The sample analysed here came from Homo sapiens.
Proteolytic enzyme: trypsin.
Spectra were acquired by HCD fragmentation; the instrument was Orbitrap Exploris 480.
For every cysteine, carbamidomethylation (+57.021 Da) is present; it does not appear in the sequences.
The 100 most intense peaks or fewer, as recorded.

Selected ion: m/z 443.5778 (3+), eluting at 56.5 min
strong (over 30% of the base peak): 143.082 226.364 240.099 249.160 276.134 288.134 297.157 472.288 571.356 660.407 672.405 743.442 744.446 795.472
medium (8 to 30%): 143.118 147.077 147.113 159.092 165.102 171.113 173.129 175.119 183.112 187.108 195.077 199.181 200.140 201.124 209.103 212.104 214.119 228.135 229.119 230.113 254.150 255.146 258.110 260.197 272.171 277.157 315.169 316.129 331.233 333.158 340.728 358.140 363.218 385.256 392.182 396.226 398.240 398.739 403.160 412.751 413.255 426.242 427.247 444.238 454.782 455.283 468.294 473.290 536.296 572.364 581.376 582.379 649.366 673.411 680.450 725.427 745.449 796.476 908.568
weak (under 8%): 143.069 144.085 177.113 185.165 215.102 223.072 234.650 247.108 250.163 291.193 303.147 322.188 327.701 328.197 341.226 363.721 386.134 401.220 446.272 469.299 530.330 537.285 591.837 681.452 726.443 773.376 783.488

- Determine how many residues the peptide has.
  It contains 11 residues.

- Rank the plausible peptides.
  EQYLDVLHALK
Reliability: firm
Also possible: -

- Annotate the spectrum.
  y7 795.472, b2-H2O 240.099, y4 468.294, y5 581.376, y1 147.113, y7^2 398.240, y7 isotope 796.476, y6 680.450, y8^2 454.782, y3 331.233, y8 908.568, y2 260.197, a2 230.113, y6^2 340.728, y8^2 isotope 455.283, y7^2 isotope 398.739, internal YLD 392.182, y5 isotope 582.379, b3-H2O 403.160, b2 258.110, internal LHA 322.188, y5^2 291.193, y8-NH3^2 446.272, y4 isotope 469.299, y6 isotope 681.452, y4^2 234.650, y6^2 isotope 341.226, y10-NH3^2 591.837

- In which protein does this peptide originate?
  TBC1 domain family member 7 (TBC1D7, Q9P0N9), residues 83 to 93.

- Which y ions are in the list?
  y1, y2, y3, y4, y5, y6, y7 and y8.